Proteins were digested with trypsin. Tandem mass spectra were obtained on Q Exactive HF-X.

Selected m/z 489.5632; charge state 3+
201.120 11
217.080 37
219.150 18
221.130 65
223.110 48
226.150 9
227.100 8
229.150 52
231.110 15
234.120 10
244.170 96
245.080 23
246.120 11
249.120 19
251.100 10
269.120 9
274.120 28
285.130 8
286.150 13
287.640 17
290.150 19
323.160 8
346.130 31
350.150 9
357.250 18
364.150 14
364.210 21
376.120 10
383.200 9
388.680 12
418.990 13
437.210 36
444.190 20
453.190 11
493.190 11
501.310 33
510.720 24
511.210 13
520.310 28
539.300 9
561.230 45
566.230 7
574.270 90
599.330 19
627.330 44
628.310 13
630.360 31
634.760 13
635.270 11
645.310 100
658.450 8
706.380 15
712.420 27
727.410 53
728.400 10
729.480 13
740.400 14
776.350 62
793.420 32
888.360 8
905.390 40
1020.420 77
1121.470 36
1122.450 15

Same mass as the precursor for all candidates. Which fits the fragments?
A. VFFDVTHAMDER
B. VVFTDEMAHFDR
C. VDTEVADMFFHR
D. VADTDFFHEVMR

B
Matches (b and y ions) = 0 for A, 14 for B, 0 for C and 0 for D.

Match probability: 99%
Annotation: 287.640 [y4 2+], 290.150 [y2], 323.160 [y5 2+], 364.150 [int. FTD], 376.120 [int. DEM], 388.680 [y6 2+], 437.210 [y3], 444.190 [y7-H2O 2+], 493.190 [int. FTDE], 510.720 [y8 2+], 561.230 [y9 2+], 574.270 [y4], 634.760 [y10 2+], 645.310 [y5], 776.350 [y6], 888.360 [y7-NH3], 905.390 [y7], 1020.420 [y8], 1121.470 [y9]